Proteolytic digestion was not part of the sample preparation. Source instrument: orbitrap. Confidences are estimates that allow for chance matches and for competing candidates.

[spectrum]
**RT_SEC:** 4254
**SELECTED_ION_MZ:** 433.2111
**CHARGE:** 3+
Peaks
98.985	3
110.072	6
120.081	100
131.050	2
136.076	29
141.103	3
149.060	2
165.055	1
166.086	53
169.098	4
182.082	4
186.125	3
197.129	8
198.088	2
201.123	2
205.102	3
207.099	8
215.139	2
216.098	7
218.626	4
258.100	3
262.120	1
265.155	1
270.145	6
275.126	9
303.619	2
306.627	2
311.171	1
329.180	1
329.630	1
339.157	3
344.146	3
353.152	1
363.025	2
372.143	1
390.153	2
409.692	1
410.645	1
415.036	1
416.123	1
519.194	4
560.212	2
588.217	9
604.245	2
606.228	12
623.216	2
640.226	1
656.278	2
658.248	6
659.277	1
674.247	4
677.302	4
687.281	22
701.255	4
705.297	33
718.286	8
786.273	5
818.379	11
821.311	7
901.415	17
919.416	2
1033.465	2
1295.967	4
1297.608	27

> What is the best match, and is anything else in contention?
HHDESVLTNVF
Match confidence: almost certain

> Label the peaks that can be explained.
imm(H) at 110.072, imm(F) at 120.081, y1 at 166.086, internal-LT-H2O at 197.129, internal-TN-H2O at 198.088, internal-LT at 215.139, internal-TN at 216.098, y2 at 265.155, b2 at 275.126, b5++ at 303.619, internal-LTN-H2O at 311.171, internal-LTN at 329.180, b6-H2O++ at 344.146, b6++ at 353.152, b3-H2O at 372.143, b3 at 390.153, b7++ at 409.692, b4 at 519.194, b5-H2O at 588.217, b5 at 606.228, a6 at 677.302, b6-H2O at 687.281, b6 at 705.297, b7 at 818.379, b8-H2O at 901.415, b8 at 919.416, b9 at 1033.465

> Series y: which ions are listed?
y1 and y2.

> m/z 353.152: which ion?
m/z 353.152 is due to b6++, that is, the first 6 residues (HHDESV), charge 2+.

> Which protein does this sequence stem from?
FAS-associated factor 1 (FAF1, Q9UNN5), residues 380 to 390.